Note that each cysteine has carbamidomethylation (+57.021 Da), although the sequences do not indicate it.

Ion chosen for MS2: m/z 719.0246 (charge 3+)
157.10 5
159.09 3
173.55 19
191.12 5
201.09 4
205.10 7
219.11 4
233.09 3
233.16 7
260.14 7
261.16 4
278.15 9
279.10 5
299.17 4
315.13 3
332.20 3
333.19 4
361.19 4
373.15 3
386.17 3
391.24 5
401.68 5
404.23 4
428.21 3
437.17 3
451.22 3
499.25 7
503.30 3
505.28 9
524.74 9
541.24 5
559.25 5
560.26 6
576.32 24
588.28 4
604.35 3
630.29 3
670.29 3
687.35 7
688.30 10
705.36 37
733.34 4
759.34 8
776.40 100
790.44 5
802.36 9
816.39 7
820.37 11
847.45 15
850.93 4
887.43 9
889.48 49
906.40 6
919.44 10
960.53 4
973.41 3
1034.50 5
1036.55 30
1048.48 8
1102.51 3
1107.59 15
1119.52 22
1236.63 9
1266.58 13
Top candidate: TMKPGSMSVEAFLAEANLMK
Probability: 0.99
PTMs: none
Formula: C93H155N23O29S3
Monoisotopic mass: 2154.0523 Da
Mass error: -0.2 ppm
Backbone bonds with an ion: 14 of 19
Protein match: Tyrosine-protein kinase HCK (Hck, P08103)
Taxon: Mus musculus
Explained peaks: 278.15 [y2+]; 391.24 [y3+]; 505.28 [y4+]; 576.32 [y5+]; 705.36 [y6+]; 776.40 [y7+]; 889.48 [y8+]; 1036.55 [y9+]; 1107.59 [y10+]; 1236.63 [y11+]; 233.09 [b2+]; 361.19 [b3+]; 733.34 [b7+]; 820.37 [b8+]; 919.44 [b9+]; 1048.48 [b10+]; 524.74 [b10++]; 1119.52 [b11+]; 560.26 [b11++]; 1266.58 [b12+]; 260.14 [y2-H2O+]; 687.35 [y6-H2O+]; 802.36 [b8-H2O+]; 401.68 [b8-H2O++]; 451.22 [b9-H2O++]; 205.10 [a2+]; 333.19 [a3+]; 191.12 [internal AF-CO]; 201.09 [internal EA]; 219.11 [internal AF]; 233.16 [internal FL-CO]; 261.16 [internal FL]; 299.17 [internal ANL]; 315.13 [internal EAN]; 332.20 [internal AFL]; 373.15 [internal PGSM]; 386.17 [internal AEAN]; 428.21 [internal EANL]; 559.25 [internal PGSMSV]
Probable second peptide in the scan: YDSAPATDGSGTALGWTVAWK, charge 3, m/z 718.68; its peaks: 279.10 [b2+]; 404.23 [y3+]; 437.17 [b4+]; 503.30 [y4+]; 604.35 [y5+]; 847.45 [y7+]; 960.53 [y8+]

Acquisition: The sample analysed here came from Mus musculus. LPS-stimulated macrophage membrane/cytosolic protein extract immunoprecipitated with biotinylated antibodies on streptavidin beads; DTT/iodoacetamide, trypsin digestion, C18 desalting; nanoLC C18 50 cm, 80 min gradient, Orbitrap Fusion Lumos. The sample: material: macrophage protein extract; treatment: LPS stimulation overnight; dose: 500 ng/ml LPS; extract: immunoprecipitation with biotinylated monoclonal antibody. Proteins were subjected to digestion with trypsin. Spectra from Orbitrap Fusion Lumos, fragmentation method HCD.